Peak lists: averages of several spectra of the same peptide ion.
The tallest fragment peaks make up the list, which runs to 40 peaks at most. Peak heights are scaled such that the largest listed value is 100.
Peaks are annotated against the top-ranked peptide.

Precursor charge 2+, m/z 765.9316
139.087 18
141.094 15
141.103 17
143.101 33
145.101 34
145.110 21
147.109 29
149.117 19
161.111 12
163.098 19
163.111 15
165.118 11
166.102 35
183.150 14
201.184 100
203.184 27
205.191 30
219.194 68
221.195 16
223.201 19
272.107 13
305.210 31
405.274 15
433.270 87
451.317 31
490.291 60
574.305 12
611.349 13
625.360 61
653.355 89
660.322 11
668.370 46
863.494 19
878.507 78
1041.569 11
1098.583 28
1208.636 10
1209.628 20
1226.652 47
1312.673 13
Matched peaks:
- y1 +K(itraq8), 451.317
- y2 +C(cam), 611.349
- y3 +G, 668.370
- y5 +PI, 878.507
- y6 +Y, 1041.569
- y7 +G, 1098.583
- b1 +(itraq8)-Q, 433.270
- b2 +G, 490.291
- b3 +Y, 653.355
- b5 +PI, 863.494
- a1, 405.274
- a3, 625.360
- cleaved tag, 305.210
Putative IDs: {"(itraq8)-QGYPIGC(cam)K(itraq8)": "99%"}
PTMs: an iTRAQ 8-plex tag on the N-terminus, carbamidomethylation on C7 and an iTRAQ 8-plex tag on K8 | Molecular formula: C54[13C]14H111N17[15N]2O18S | Monoisotopic mass: 1529.8486 Da

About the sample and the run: Organism(s): Escherichia coli. Fragmentation: HCD.